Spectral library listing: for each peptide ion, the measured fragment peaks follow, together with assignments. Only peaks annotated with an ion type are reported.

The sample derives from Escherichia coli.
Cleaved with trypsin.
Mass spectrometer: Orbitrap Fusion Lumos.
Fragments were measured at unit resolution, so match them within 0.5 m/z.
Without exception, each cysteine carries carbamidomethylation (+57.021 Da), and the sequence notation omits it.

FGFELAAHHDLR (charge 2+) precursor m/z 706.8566
mz[288.20]=999 (y2)
mz[175.10]=465 (y1)
mz[205.11]=290 (b2)
mz[819.45]=290 (y7)
mz[177.10]=240 (a2)
mz[748.36]=210 (y6)
mz[540.23]=204 (y4)
mz[403.19]=155 (y3)
mz[334.11]=146 (b3-H2O)
mz[271.16]=144 (y2-NH3)
mz[677.34]=142 (y5)
mz[1061.42]=133 (y9)
mz[352.18]=126 (b3)
mz[158.05]=120 (y1-NH3)
mz[932.38]=111 (y8)
Match confidence: 99%

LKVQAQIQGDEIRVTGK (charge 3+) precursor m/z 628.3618
mz[974.54]=999 (y9)
mz[781.48]=686 (b7)
mz[975.46]=636 (y9 M+1)
mz[541.71]=501 (b10²⁺)
mz[242.19]=470 (b2)
mz[1102.56]=453 (y10)
mz[802.44]=443 (y7)
mz[673.31]=366 (y6)
mz[204.14]=353 (y2)
mz[341.21]=308 (b3)
mz[1215.60]=299 (y11)
mz[324.14]=267 (b3-NH3)
Match confidence: 99%

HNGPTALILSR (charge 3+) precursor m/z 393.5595
mz[375.21]=999 (y3)
mz[175.10]=939 (y1)
mz[488.34]=640 (y4)
mz[110.05]=580 (imm(H))
mz[252.14]=405 (b2)
mz[309.16]=400 (b3)
mz[376.16]=338 (y3 M+1)
mz[262.20]=319 (y2)
mz[578.26]=252 (b6)
mz[235.13]=211 (b2-NH3)
mz[157.11]=206 (y1-H2O)
mz[358.18]=197 (y3-NH3)
mz[601.39]=175 (y5)
mz[291.15]=147 (b3-H2O)
mz[154.99]=143 (b3²⁺)
Match confidence: 99%